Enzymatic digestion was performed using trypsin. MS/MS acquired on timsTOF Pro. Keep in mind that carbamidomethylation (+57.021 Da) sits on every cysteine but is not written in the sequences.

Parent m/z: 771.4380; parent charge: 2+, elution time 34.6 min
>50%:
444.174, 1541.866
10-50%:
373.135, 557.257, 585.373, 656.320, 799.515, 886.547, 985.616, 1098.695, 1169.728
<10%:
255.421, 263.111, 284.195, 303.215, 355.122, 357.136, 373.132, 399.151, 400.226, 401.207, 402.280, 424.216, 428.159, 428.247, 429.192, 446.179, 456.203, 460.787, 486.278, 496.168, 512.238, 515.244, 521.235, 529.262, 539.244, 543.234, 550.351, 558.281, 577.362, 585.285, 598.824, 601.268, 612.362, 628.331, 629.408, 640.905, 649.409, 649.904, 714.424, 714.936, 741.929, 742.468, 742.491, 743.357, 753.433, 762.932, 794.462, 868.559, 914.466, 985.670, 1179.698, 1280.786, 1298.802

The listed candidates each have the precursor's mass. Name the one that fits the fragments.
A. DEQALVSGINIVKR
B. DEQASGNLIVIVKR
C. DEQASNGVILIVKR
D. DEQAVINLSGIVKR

It is A, DEQALVSGINIVKR.

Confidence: 99%
Identified fragments: [(284.195, "ALV internal"), (303.215, "y2"), (355.122, "b3-H2O"), (373.135, "b3"), (402.280, "y3"), (444.174, "b4"), (529.262, "a5"), (539.244, "b5-H2O"), (557.257, "b5"), (585.373, "y11++"), (628.331, "a6"), (629.408, "y5"), (649.409, "y12++"), (649.904, "y12++ isotope"), (656.320, "b6"), (742.491, "y6"), (743.357, "b7"), (762.932, "prec-NH3++"), (799.515, "y7"), (886.547, "y8"), (985.616, "y9"), (1098.695, "y10"), (1169.728, "y11"), (1280.786, "y12-NH3"), (1541.866, "prec")]